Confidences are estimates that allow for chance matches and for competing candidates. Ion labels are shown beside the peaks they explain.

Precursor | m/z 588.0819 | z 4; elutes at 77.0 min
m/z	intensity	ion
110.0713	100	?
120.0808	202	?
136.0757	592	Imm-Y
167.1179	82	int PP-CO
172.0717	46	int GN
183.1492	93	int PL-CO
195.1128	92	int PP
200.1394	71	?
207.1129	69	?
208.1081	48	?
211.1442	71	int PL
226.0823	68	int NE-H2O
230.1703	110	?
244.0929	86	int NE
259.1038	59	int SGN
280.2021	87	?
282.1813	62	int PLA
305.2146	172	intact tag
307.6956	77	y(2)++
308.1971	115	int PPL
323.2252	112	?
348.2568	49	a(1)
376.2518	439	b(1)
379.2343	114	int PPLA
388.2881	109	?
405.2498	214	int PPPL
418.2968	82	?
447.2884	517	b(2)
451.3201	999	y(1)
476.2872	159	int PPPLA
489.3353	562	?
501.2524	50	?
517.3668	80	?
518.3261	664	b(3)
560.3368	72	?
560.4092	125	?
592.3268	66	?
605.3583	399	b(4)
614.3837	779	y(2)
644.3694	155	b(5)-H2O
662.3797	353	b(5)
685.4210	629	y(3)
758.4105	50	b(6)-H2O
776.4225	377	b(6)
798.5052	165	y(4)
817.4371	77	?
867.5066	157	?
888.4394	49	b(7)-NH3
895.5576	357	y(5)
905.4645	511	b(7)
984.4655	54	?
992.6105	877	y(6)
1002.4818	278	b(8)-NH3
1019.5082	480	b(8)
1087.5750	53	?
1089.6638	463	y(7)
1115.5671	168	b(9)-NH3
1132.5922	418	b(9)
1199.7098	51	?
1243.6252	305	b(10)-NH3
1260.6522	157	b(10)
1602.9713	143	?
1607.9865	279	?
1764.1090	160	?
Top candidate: [TMTpro]-AAASGNENIQPPPLAYK[TMTpro] - high
Elemental formula: C93[13C]14H171N23[15N]4O31
Error: -0.0 ppm
Bonds covered: 16 of 16
Observed mass: 2348.298 Da

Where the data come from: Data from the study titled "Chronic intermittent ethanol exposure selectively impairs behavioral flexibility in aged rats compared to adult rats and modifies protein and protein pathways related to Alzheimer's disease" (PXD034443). Organism of origin: Rattus norvegicus. Sample conditions: material: hippocampus; time: young adult (8 weeks old at start); tmt mix: ethanol gavage and water gavage rats; fraction: 4. Digestion was done with trypsin. The instrument used was Q Exactive HF.